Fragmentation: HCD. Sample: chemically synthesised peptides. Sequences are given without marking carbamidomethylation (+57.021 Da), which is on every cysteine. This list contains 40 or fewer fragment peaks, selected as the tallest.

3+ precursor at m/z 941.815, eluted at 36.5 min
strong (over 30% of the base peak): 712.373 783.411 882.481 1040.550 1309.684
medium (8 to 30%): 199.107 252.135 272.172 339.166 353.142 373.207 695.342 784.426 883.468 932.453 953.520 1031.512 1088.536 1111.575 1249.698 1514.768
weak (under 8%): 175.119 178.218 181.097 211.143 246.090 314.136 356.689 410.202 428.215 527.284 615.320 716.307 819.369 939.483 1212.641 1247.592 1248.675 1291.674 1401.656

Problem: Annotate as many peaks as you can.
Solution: 175.119 -> y_1, 615.320 -> y_7, 712.373 -> y_8, 356.689 -> y_8²⁺, 783.411 -> y_9, 882.481 -> y_10, 953.520 -> y_11, 1040.550 -> y_12, 1111.575 -> y_13, 1212.641 -> y_14, 1309.684 -> y_15, 246.090 -> b_2, 819.369 -> b_7, 932.453 -> b_8, 1031.512 -> b_9, 1088.536 -> b_10, 1401.656 -> b_13, 1514.768 -> b_14, 695.342 -> y_8-NH3, 1291.674 -> y_15-H2O, 181.097 -> int PT-H2O, 199.107 -> int PT, 211.143 -> int LP, 252.135 -> int PGP, 314.136 -> int PSE, 410.202 -> int PGPGT, 428.215 -> int PTASA, 527.284 -> int PTASAV

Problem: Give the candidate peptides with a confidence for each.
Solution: MNETNKTLVGPSELPTASAVAPGPGTGAR
Assignment confidence: firm
Next best: n/a

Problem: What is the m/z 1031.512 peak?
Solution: The peak at m/z 1031.512 is assigned to b_9, which represents the first 9 residues (MNETNKTLV), charge 1+.

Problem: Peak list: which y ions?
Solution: y1, y7, y8, y9, y10, y11, y12, y13, y14 and y15.

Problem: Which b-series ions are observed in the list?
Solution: b2, b7, b8, b9, b10, b13 and b14.